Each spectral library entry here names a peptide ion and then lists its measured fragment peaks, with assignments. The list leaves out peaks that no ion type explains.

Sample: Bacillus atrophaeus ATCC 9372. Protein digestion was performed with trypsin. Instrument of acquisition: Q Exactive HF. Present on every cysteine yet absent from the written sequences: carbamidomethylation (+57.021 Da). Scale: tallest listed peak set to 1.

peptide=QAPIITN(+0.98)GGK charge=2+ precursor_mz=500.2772
(590.312, 1.00) [y_6] (70.066, 0.90) [immonium P] (800.448, 0.81) [y_8] (86.097, 0.81) [immonium L/I]
(183.148, 0.78) [int PI-CO] (477.232, 0.76) [y_5] (182.092, 0.72) [b_2-H2O] (172.108, 0.61) [a_2]
(400.727, 0.58) [y_8++] (129.102, 0.43) [y_1-H2O] (211.144, 0.42) [int PI] (261.154, 0.41) [y_3]
(376.181, 0.37) [y_4] (84.081, 0.34) [immonium K-NH3] (280.129, 0.32) [b_3-NH3] (200.103, 0.30) [b_2]
(491.268, 0.27) [precursor-H2O++] (703.396, 0.26) [y_7] (147.113, 0.21) [y_1] (540.299, 0.16) [int PIITN(+0.98)]
(183.076, 0.16) [b_2-NH3] (84.045, 0.14) [immonium Q-NH3] (215.140, 0.13) [int IT] (101.071, 0.13) [a_1]
(459.217, 0.12) [y_5-H2O] (74.060, 0.11) [immonium T]
Chance of being right: 99%